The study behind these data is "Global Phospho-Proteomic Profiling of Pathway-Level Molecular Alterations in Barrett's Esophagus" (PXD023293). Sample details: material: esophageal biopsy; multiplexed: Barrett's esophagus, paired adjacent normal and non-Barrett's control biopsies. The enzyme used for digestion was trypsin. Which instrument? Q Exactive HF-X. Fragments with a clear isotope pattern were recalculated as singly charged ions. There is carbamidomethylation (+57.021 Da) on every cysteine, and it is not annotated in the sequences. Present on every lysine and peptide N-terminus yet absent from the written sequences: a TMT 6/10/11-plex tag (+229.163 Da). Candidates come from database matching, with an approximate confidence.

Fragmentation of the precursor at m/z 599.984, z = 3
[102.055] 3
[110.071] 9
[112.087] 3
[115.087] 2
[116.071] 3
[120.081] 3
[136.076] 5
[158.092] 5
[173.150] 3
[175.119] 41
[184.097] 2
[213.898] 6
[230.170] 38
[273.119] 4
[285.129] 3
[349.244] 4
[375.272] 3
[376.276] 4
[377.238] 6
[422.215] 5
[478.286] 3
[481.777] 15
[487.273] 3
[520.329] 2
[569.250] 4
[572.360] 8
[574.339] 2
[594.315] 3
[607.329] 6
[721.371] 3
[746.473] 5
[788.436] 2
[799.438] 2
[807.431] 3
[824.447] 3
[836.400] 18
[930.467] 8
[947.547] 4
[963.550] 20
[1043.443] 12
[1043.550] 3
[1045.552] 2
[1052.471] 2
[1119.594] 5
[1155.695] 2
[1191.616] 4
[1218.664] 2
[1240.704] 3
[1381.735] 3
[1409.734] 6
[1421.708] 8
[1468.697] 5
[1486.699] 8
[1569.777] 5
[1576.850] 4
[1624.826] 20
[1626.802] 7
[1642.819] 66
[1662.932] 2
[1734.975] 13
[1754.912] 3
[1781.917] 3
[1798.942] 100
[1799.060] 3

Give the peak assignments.
175.119 [y1], 746.473 [y4], 481.777 [y6^2+], 1191.616 [y8], 1421.708 [y10], 377.238 [b1], 478.286 [b2], 607.329 [b3], 721.371 [b4], 836.400 [b5], 1052.471 [b7], 1409.734 [b8], 158.092 [y1-NH3], 273.119 [y2-NH3], 349.244 [a1], 1381.735 [a8], 572.360 [KVD internal], 574.339 [SEK internal], 102.055 [imm E], 112.087 [imm R-NH3], 120.081 [imm F], 230.170 [whole tag]

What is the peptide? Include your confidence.
FTENDSEKVDR
Confidence: firm

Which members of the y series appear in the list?
y1, y4, y6, y8 and y10.

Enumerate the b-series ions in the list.
b1, b2, b3, b4, b5, b7 and b8.

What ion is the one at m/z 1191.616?
That peak, m/z 1191.616, is y8: the last 8 residues (NDSEKVDR), charge 1+.

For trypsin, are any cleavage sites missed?
Missed cleavages: 1; C-terminal to K8.